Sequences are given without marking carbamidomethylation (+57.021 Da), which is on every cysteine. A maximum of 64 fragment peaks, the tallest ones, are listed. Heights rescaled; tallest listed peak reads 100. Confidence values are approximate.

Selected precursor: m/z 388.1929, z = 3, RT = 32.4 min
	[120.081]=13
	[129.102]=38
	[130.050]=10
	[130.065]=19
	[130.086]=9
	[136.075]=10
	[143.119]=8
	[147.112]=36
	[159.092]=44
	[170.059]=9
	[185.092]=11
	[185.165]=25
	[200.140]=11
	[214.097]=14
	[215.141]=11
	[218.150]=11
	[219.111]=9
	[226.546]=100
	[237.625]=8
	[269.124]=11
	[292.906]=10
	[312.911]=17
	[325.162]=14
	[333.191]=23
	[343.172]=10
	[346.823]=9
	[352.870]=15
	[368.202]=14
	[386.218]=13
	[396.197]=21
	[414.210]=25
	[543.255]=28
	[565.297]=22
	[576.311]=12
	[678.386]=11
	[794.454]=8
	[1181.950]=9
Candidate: ERGAETWWK
Match confidence: 99%
Modified residues: none | Explained intensity: 39% | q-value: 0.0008 | Neutral mass: 1161.557 Da | Order not shown by the fragments: E1-G3, T6-W7
Interpreted peaks: 129.102 [y1-18], 130.086 [y1-17], 147.112 [y1], 159.092 [immonium W], 269.124 [b2-17], 325.162 [b3-18], 333.191 [y2], 343.172 [b3], 396.197 [b4-18], 414.210 [b4], 543.255 [b5]

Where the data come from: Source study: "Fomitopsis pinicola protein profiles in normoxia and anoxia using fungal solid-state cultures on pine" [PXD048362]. Sample species: Fomitopsis pinicola. Enzymatic digestion was performed using trypsin. The measurements were made on Orbitrap Exploris 480.